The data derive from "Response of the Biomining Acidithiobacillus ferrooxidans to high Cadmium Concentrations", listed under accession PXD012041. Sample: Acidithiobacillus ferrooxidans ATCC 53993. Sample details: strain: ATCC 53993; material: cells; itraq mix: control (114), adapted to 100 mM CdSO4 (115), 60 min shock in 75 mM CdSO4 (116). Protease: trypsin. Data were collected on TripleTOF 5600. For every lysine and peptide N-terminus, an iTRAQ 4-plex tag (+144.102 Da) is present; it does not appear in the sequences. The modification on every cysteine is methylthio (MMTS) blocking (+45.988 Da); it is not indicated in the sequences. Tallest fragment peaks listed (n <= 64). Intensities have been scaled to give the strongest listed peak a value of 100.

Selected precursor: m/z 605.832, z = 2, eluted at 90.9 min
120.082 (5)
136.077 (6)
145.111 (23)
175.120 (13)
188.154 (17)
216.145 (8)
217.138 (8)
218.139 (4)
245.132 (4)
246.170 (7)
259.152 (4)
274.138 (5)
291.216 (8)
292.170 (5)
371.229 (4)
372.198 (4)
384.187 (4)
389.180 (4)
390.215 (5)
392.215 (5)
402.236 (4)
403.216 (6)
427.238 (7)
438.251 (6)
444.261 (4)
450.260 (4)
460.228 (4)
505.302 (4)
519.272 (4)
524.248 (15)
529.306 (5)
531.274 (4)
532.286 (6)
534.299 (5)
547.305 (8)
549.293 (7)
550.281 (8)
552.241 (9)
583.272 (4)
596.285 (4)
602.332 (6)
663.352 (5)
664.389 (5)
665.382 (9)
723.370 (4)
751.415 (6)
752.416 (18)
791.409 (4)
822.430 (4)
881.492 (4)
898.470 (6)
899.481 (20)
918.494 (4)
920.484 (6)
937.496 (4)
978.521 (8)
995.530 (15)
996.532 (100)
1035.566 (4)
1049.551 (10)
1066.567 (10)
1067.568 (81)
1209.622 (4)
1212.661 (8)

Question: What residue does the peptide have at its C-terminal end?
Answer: Arginine, i.e. R.

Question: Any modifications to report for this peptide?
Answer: No, there is none to report.

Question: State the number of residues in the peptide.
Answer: It contains 10 residues.

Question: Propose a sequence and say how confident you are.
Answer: APFSGYLGVR
Chance of being right: 0.99
Other candidates: none in contention

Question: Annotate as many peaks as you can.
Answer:
  120.08 imm(F)
  136.08 imm(Y)
  145.11 tag ion
  175.12 y1
  188.15 a1
  216.15 b1
  547.31 b4
  664.39 y6
  751.42 y7
  898.47 y8
  937.50 b8
  978.52 y9-NH3
  995.53 y9